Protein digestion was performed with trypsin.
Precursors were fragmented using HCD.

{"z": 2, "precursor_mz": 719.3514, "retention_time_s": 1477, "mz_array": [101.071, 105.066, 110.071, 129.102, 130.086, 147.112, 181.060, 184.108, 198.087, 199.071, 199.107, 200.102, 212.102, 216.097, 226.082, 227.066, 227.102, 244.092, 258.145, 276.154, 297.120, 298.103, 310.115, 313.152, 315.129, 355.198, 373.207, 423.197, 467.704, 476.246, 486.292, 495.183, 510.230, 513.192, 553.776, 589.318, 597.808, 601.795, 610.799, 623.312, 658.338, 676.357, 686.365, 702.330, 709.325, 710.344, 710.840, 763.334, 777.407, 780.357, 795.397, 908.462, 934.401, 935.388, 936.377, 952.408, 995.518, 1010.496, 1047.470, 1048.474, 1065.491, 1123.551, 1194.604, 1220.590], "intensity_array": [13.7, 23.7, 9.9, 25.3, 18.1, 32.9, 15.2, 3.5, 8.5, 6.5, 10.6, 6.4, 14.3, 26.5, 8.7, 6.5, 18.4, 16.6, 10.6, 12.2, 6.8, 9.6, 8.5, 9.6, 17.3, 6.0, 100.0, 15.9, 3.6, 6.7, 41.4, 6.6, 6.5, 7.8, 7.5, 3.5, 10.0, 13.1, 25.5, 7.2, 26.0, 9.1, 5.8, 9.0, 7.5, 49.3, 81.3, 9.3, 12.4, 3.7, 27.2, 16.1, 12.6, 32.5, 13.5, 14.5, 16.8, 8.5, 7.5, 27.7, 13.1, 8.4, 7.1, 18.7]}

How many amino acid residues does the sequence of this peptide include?
The peptide has 13 residues.

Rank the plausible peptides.
QDAQSLHGDIPQ[+0.9840]K (confident)

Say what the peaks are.
y1 = 147.112 | y2 = 276.154 | y3 = 373.207 | y4 = 486.292 | y6 = 658.338 | y7 = 795.397 | y9 = 995.518 | y11 = 1194.604 | y11^2+ = 597.808 | b2 = 244.092 | b3 = 315.129 | b7 = 780.357 | b9 = 952.408 | b10 = 1065.491 | y1-H2O = 129.102 | y1-NH3 = 130.086 | y2-H2O = 258.145 | y3-H2O = 355.198 | y10-NH3^2+ = 553.776 | b2-H2O = 226.082 | b2-NH3 = 227.066 | b3-H2O = 297.120 | b3-NH3 = 298.103 | b5-NH3 = 513.192 | b7-NH3 = 763.334 | b9-H2O = 934.401 | b9-NH3 = 935.388 | b9-H2O^2+ = 467.704 | b10-NH3 = 1048.474 | a1 = 101.071 | a2 = 216.097 | parent-H2O^2+ = 710.344 | parent-NH3^2+ = 710.840 | int PQ[+0.9840]-CO = 199.107 | int AQ = 200.102 | int PQ[+0.9840] = 227.102 | int HGD = 310.115 | int LHGD = 423.197 | H immonium = 110.071

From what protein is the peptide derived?
Nucleolar RNA helicase 2 (DDX21, Q9NR30), residues 462 to 474.

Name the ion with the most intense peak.
m/z 373.207 is labelled y3, which refers to the last 3 residues (PQK), charge 1+.

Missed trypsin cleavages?
Missed cleavages: none.

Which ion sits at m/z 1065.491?
The ion at m/z 1065.491 is b10, corresponding to the first 10 residues (QDAQSLHGDI), charge 1+.